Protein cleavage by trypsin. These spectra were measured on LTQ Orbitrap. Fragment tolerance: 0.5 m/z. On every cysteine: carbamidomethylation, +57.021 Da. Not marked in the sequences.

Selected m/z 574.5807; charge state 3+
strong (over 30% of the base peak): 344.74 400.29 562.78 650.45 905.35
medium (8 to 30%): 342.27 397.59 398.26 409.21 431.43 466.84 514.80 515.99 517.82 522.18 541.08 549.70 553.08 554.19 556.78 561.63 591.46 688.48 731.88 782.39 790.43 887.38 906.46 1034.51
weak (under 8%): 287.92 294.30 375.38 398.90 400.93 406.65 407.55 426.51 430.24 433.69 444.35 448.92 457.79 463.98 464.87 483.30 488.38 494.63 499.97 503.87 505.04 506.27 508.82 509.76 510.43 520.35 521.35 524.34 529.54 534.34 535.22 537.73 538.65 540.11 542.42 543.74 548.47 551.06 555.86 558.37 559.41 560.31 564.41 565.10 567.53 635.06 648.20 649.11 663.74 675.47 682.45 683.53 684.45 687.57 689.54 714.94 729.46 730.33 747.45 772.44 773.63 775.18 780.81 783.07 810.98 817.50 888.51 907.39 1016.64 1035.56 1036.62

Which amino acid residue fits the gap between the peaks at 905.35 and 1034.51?
The observed gap, 129.16, agrees with the residue mass of glutamate (E), 129.04.

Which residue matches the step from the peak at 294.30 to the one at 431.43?
Delta = 137.13; match: histidine (H) (residue mass 137.06).

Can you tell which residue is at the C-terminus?
R = arginine.

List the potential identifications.
TGTYHDDDEPCHLR[Label:13C(6)]
Conf.: confident, 99%
Lower-ranked matches: none

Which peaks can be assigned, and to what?
294.30: y2+, 344.74: y5++, 431.43: y3+, 466.84: y7++, 517.82: b9++, 522.18: y12+++, 541.08: y13+++, 560.31: b5+, 591.46: y4+, 650.45: y10++, 675.47: b6+, 688.48: y5+, 689.54: y5+ 13C, 731.88: y11++, 782.39: y12++, 790.43: b7+, 810.98: y13++, 817.50: y6+, 905.35: b8+, 906.46: b8+ 13C, 1034.51: b9+, 1035.56: b9+ 13C

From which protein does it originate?
Probable electron transfer flavoprotein-ubiquinone oxidoreductase, mitochondrial (CIR2, Q08822), residues 536 to 549.

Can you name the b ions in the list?
b5, b6, b7, b8 and b9.

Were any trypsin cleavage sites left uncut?
No.